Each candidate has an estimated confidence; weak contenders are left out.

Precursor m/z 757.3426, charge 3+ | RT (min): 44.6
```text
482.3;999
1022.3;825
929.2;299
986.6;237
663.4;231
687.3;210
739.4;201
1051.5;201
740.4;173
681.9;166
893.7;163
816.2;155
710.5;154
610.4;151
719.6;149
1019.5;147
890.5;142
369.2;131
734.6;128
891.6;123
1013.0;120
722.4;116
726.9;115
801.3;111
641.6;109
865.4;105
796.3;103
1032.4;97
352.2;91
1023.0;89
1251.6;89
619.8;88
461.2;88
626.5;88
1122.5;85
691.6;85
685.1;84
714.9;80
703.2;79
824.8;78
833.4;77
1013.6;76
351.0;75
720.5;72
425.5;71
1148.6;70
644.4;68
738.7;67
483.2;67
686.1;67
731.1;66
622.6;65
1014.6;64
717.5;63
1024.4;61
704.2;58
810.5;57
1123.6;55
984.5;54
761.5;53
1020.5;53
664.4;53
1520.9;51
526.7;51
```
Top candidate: [+57.0215]-GIADAHQDGEAEEGAVSDGEKK (prob. 65%); else none of these (prob. 35%)
Precursor neutral mass: 2269.006 Da
Fragment ions:
```text
482.3;999 (none)
1022.3;825 (y20^2)
929.2;299 (y18^2)
986.6;237 (y19^2)
663.4;231 (y6)
687.3;210 (none)
739.4;201 (none)
1051.5;201 (b10)
740.4;173 (none)
681.9;166 (y20^3 or b13-H2O^2)
893.7;163 (y17^2)
816.2;155 (none)
710.5;154 (b14-H2O^2)
610.4;151 (y12^2)
719.6;149 (b14^2 or y21^3)
1019.5;147 (y10)
890.5;142 (y9)
369.2;131 (none)
734.6;128 (none)
891.6;123 (none)
1013.0;120 (y20-H2O^2)
722.4;116 (a7)
726.9;115 (none)
801.3;111 (none)
641.6;109 (none)
865.4;105 (b8)
796.3;103 (none)
1032.4;97 (none)
352.2;91 (none)
1023.0;89 (none)
1251.6;89 (b12)
619.8;88 (y18^3)
461.2;88 (y4)
626.5;88 (b12^2)
1122.5;85 (b11)
691.6;85 (none)
685.1;84 (none)
714.9;80 (none)
703.2;79 (none)
824.8;78 (y16^2)
833.4;77 (y8)
1013.6;76 (none)
351.0;75 (none)
720.5;72 (none)
425.5;71 (none)
1148.6;70 (y11)
644.4;68 (none)
738.7;67 (none)
483.2;67 (none)
686.1;67 (none)
731.1;66 (none)
622.6;65 (b6)
1014.6;64 (none)
717.5;63 (none)
1024.4;61 (none)
704.2;58 (none)
810.5;57 (none)
1123.6;55 (b11+i)
984.5;54 (none)
761.5;53 (none)
1020.5;53 (y10+i)
664.4;53 (y6+i)
1520.9;51 (y15)
526.7;51 (none)
```

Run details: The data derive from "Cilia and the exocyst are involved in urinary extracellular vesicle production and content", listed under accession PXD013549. Biological source: Canis lupus familiaris. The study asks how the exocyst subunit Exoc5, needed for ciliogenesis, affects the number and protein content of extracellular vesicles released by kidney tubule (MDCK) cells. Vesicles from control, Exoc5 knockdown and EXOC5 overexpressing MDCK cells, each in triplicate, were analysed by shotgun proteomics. The sample: strain: MDCK; material: extracellular vesicles from conditioned medium; medium: MEM with 5% exosome-depleted FBS; extract: ultracentrifugation pellet, tryptic digest. enzyme=trypsin. The mass spectrometer was LTQ Orbitrap Elite. Low-resolution MS/MS; allow 0.5 m/z on fragment masses.